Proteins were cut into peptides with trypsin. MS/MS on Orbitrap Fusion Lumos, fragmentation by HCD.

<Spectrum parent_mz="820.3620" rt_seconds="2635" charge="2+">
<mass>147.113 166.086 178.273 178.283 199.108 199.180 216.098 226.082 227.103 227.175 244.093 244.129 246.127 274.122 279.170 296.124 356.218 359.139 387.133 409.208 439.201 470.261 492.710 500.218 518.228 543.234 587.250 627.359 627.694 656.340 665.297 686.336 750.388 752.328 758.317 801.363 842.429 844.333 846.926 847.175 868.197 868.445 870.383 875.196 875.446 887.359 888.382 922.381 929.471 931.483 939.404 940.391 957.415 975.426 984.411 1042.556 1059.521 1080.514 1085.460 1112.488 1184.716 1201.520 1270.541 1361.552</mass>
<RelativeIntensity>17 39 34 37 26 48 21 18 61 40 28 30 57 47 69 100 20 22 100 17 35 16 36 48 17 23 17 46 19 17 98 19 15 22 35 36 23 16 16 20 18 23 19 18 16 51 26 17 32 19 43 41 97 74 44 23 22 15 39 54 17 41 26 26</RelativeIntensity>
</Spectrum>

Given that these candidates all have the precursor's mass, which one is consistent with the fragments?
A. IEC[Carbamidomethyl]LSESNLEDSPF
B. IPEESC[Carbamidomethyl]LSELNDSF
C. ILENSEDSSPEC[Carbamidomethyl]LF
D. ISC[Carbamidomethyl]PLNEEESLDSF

C
The counts of b and y ions that match are 1 for A, 1 for B, 13 for C and 1 for D.

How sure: almost certain, 99%
Matched peaks: 166.086 (y1) | 199.180 (a2) | 227.175 (b2) | 279.170 (y2) | 356.218 (b3) | 387.133 (internal PEC[Carbamidomethyl]) | 439.201 (y3) | 470.261 (b4) | 500.218 (internal PEC[Carbamidomethyl]L) | 665.297 (y5) | 686.336 (b6) | 752.328 (y6) | 801.363 (b7) | 870.383 (b8-H2O) | 957.415 (b9-H2O) | 975.426 (b9) | 1201.520 (b11) | 1361.552 (b12)